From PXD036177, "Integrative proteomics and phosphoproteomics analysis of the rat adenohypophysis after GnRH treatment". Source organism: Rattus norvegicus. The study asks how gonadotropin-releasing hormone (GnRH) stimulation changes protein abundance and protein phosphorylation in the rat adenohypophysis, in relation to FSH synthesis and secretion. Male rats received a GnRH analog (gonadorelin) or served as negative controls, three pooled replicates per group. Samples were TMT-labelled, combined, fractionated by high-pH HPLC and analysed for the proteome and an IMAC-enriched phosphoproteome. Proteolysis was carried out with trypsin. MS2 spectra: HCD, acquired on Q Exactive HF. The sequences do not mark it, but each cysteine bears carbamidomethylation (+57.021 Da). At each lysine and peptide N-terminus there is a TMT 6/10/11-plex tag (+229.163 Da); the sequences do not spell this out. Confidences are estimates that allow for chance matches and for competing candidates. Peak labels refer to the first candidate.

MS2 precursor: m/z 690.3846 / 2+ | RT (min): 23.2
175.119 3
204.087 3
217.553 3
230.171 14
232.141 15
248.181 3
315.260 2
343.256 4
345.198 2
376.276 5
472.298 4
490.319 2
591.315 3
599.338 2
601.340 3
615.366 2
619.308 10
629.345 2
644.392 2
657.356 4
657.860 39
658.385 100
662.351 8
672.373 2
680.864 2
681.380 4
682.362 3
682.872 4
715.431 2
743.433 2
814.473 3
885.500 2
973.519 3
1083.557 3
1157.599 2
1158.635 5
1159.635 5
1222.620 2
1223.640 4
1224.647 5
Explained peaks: 230.171 whole tag, 315.260 a(1), 343.256 b(1), 376.276 y(1), 472.298 b(2), 490.319 y(2), 601.340 b(3), 644.392 y(4)-CH4SO, 658.385 parent-CH4SO++, 672.373 b(4), 681.380 parent-H2O++, 715.431 y(5)-CH4SO, 973.519 y(7)-CH4SO
Best match: LEEAM(+15.99)ANK
Conf.: 0.90
Close rivals: none
Mass error: +1.1 ppm | Bonds covered: 6 of 7 | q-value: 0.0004 | Stretches of unproven order: M5-A6